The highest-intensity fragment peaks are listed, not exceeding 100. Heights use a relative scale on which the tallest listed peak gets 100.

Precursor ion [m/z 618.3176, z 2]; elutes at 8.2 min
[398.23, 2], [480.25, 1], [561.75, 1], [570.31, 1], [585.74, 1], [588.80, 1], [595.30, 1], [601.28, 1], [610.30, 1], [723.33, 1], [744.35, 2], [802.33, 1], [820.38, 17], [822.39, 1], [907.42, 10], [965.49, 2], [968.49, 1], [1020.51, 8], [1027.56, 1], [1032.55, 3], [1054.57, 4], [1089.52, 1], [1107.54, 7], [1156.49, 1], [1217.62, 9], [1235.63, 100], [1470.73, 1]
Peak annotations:
m/z 480.25: y4
m/z 595.30: y5
m/z 723.33: y6
m/z 820.38: y7
m/z 907.42: y8
m/z 1020.51: y9
m/z 1107.54: y10
m/z 1054.57: b10
m/z 1089.52: y10-H2O
m/z 398.23: b4-H2O
m/z 965.49: b9-H2O
m/z 1235.63: parent
Sequence: KSLSPQDRAAY - 99%
Calculated mass: 1234.6306 Da | Error: -8.0 ppm | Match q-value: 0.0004 | Source protein: Nucleolar transcription factor 1 (UBTF, P17480) | Observed mass: 1234.621 Da | Order not fixed by the main ion series: R8-A10

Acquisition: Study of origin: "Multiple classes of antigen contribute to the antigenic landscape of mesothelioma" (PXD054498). This one is from Homo sapiens. Recorded for this sample: material: pleural effusion cells; clinical group: epithelioid malignant pleural mesothelioma; extract: HLA class I peptides (W6/32 immunoprecipitation). Was there a digestion step? No, the peptides were measured without protease treatment. Instrument = Bruker Daltonics timsTOF series.